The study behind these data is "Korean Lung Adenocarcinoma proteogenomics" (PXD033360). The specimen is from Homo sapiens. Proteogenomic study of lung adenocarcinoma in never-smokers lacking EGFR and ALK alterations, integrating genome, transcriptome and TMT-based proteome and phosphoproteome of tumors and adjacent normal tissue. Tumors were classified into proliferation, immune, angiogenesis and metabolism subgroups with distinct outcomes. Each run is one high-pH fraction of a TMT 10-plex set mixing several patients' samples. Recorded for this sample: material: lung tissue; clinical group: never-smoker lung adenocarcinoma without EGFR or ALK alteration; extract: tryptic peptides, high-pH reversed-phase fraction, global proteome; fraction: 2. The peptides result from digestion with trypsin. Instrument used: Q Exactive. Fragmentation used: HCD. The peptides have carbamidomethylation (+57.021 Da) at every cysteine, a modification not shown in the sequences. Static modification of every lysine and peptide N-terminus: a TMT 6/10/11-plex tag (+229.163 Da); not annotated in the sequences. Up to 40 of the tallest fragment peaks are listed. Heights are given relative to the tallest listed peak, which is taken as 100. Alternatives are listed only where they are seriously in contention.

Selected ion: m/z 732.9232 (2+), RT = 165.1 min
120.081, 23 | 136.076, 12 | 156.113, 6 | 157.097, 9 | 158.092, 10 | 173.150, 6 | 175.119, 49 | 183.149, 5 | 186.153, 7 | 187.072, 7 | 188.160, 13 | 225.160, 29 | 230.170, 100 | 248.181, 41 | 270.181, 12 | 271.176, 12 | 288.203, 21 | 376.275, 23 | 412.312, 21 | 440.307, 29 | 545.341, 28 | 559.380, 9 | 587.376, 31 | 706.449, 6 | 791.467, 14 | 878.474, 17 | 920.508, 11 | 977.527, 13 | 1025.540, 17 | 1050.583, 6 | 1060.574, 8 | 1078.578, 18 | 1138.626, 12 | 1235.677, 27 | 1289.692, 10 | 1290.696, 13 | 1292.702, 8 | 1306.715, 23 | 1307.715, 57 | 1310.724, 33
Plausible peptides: {"PLFFGEGTVLR": "very strong, 99%"}
Modified residues: only the fixed ones
Chemical formula: C67[13C]4H110N15[15N]O17
Monoisotopic mass: 1463.8339 Da
Precursor mass error: -1.4 ppm
Matched intensity: 57%
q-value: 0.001
From protein: Cytosolic purine 5'-nucleotidase (NT5C2, P49902)
Order not shown by the fragments: F4-G5
Identified fragments: y1 (175.12); y2 (288.20); y5 (545.34); y8 (878.47); y9 (1025.54); y10 (1138.63); b2 (440.31); b3 (587.38); b5 (791.47); b6 (920.51); b7 (977.53); b8 (1078.58); y1-17 (158.09); y2-17 (271.18); b8-18 (1060.57); a2 (412.31); a3 (559.38); a8 (1050.58); internal-GE (187.07); Imm-F (120.08); cleaved tag (230.17)